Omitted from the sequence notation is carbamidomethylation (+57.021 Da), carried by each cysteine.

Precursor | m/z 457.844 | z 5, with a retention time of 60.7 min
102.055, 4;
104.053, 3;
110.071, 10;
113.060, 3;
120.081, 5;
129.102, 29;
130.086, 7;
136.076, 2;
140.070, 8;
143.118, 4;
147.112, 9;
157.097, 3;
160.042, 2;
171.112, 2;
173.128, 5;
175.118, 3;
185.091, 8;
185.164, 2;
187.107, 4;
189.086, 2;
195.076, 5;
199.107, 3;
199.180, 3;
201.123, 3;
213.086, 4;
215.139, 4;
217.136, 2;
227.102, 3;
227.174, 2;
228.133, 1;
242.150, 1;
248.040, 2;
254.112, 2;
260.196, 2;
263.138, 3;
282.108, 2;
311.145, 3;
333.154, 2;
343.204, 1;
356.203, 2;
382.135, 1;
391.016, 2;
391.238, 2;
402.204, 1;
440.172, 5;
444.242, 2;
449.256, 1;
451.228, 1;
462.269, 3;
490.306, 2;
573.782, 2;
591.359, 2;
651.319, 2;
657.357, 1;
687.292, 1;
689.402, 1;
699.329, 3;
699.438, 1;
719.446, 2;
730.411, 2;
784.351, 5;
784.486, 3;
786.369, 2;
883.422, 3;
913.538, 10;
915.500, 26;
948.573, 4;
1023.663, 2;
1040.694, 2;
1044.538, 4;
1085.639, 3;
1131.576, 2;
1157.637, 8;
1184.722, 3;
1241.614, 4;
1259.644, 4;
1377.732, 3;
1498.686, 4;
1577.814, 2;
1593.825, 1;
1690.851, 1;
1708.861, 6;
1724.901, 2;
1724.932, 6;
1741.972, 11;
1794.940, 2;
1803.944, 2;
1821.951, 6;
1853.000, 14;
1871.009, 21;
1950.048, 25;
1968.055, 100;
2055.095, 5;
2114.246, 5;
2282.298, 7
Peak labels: 147.11 = y1 +K, 260.20 = y2 +I, 391.24 = y3 +M, 490.31 = y4 +V, 591.36 = y5 +T, 719.45 = y6 +K, 948.57 = y8 +TK, 1085.64 = y9 +H, 1184.72 = y10 +V, 1741.97 = y15, 1871.01 = y16 +E, 1968.06 = y17 +P, 2055.10 = y18 +S, 129.10 = y1-H2O, 130.09 = y1-NH3, 1724.93 = y15-NH3, 1853.00 = y16-H2O, 1950.05 = y17-H2O, 213.09 = b2-H2O, 102.06 = a1, 157.10 = SP-CO internal, 173.13 = TV-CO internal, 185.09 = SP internal, 189.09 = TS internal, 199.11 = PE-CO internal, 201.12 = TV internal, 227.10 = PE internal, 104.05 = M immonium, 110.07 = H immonium
Candidate: ETSPEQRGSEVHTKKTVMIK
Match probability: 99%
Modifications: none; Matched intensity: 58%; Bond coverage: 13 of 19; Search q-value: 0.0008; From protein: Desmin (Des, P31001); Location: 429-448; Precursor neutral mass: 2284.184 Da

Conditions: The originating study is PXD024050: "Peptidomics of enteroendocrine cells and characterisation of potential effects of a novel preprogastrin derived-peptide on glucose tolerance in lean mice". This one is from Mus musculus. Proteolytic digestion was not part of the sample preparation. Data were collected on Q Exactive.